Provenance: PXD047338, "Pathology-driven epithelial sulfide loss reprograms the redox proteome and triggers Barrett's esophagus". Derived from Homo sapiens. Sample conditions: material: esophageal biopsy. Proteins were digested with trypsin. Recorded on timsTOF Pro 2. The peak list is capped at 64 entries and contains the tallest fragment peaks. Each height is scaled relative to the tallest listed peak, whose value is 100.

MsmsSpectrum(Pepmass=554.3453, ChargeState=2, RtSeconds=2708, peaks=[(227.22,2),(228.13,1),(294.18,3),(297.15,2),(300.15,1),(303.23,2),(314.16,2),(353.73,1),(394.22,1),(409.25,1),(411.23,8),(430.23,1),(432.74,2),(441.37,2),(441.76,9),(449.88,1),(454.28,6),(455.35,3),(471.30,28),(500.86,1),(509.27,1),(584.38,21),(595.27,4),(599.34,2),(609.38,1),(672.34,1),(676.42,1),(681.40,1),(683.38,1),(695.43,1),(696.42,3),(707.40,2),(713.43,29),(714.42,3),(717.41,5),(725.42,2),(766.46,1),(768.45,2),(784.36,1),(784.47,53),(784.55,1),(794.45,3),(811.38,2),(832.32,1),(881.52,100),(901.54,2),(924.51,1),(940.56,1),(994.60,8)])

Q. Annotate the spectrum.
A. 411.23 is internal-LPAE, 454.28 is y4-NH3, 471.30 is y4, 713.43 is y6, 766.46 is y7-H2O, 784.47 is y7, 881.52 is y8, 994.60 is y9

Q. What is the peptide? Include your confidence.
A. LLPAELPAKR, confident

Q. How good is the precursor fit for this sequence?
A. The calculated m/z is 554.3479, so the error is -4.6 ppm.

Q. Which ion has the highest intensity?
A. It is y8 at m/z 881.52: the last 8 residues (PAELPAKR), charge 1+.